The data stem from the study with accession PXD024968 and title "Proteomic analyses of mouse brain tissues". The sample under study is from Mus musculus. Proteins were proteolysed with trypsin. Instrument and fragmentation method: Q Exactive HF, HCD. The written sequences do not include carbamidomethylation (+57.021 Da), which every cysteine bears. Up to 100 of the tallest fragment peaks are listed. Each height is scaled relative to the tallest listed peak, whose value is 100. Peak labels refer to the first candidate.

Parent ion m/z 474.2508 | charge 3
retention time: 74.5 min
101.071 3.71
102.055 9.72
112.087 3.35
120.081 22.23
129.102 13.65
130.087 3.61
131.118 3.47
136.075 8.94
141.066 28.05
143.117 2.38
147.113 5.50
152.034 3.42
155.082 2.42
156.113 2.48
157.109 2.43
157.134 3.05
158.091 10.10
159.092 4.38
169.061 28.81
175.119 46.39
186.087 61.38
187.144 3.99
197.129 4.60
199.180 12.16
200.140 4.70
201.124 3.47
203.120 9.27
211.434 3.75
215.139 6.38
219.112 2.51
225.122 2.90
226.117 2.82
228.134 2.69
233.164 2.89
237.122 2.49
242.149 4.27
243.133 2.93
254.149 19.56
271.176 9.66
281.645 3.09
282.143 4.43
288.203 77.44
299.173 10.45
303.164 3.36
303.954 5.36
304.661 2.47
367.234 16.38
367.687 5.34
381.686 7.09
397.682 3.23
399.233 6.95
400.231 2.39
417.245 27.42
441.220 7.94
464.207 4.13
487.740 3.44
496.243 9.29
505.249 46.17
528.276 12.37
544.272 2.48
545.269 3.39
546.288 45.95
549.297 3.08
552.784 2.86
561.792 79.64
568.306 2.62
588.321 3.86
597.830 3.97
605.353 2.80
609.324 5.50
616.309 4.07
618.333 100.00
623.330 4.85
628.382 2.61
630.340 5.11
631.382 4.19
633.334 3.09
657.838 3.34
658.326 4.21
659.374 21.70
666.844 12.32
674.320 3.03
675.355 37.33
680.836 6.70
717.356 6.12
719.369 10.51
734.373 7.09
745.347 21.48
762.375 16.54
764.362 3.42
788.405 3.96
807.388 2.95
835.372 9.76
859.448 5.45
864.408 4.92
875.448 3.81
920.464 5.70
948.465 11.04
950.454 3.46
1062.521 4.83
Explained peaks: nothing assigned
Hits: no peptide assigned